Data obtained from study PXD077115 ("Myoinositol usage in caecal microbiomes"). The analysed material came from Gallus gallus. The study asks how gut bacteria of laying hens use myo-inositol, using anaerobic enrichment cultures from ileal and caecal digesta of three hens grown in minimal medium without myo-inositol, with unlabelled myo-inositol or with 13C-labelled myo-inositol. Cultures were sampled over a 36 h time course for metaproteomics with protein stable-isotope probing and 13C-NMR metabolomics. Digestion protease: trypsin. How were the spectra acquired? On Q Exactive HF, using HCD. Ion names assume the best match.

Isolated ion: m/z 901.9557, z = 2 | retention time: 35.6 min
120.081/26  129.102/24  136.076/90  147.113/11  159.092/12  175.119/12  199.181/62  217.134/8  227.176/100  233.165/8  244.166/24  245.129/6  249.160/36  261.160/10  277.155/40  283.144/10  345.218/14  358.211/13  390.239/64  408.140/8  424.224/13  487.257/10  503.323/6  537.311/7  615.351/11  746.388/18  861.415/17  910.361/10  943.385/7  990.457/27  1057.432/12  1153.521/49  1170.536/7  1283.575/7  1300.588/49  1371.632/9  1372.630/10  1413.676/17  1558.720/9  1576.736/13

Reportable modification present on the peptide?
No, there is none to report.

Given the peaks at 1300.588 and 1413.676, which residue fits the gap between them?
The gap is 113.088, which matches leucine or isoleucine (L/I), residue mass 113.084.

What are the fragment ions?
147.113 y1 +K, 244.166 y2 +P, 358.211 y3 +N, 487.257 y4 +E, 615.351 y5 +K, 746.388 y6 +M, 861.415 y7 +D, 990.457 y8 +E, 1153.521 y9 +Y, 1300.588 y10 +F, 1413.676 y11 +L, 1576.736 y12 +Y, 227.176 b2 +IL, 390.239 b3 +Y, 503.323 b4 +L, 129.102 y1-H2O, 1558.720 y12-H2O, 199.181 a2, 233.165 internal-LF-CO, 249.160 internal-LY-CO, 261.160 internal-LF, 277.155 internal-LY, 408.140 internal-YED, 424.224 internal-YLF, 537.311 internal-LYLF, 120.081 F immonium, 136.076 Y immonium

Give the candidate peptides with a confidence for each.
ILYLFYEDMKENPK, probability 0.99